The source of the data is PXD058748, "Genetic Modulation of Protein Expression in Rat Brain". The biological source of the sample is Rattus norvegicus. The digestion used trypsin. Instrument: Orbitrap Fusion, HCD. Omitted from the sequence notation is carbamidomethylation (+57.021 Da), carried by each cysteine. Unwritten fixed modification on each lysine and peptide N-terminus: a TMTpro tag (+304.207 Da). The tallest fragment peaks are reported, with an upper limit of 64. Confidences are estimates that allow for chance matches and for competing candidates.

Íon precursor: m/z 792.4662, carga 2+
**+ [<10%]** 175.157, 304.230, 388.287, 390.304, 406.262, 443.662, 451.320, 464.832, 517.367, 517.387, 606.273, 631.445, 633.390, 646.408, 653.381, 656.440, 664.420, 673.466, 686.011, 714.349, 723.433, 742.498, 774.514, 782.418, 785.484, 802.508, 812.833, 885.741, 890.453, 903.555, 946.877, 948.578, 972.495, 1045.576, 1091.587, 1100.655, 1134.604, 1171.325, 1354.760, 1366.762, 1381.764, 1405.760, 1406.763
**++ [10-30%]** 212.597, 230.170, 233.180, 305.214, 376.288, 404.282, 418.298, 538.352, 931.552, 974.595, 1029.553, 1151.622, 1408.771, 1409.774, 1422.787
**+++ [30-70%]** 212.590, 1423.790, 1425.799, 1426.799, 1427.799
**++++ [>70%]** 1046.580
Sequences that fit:
  VLREEDSK | 0.99
PTMs: only the fixed ones
Formula: C56[13C]14H120N14[15N]4O22
Intensity explained: 34%
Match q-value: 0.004
Protein: AMP deaminase 3 (Ampd3, O09178)
Organism: Rattus norvegicus
Neutral mass: 1582.918 Da
Residues the ladder does not order: none
Peak annotations: y1 = 451.320; y2 = 538.352; y3 = 653.381; y4 = 782.418; b1 = 404.282; b2 = 517.367; b3 = 673.466; b4 = 802.508; b5 = 931.552; b6 = 1046.580; b3-NH3 = 656.440; b4-NH3 = 785.484; b6-NH3 = 1029.553; a1 = 376.288; a4 = 774.514; a5 = 903.555; cleaved tag = 305.214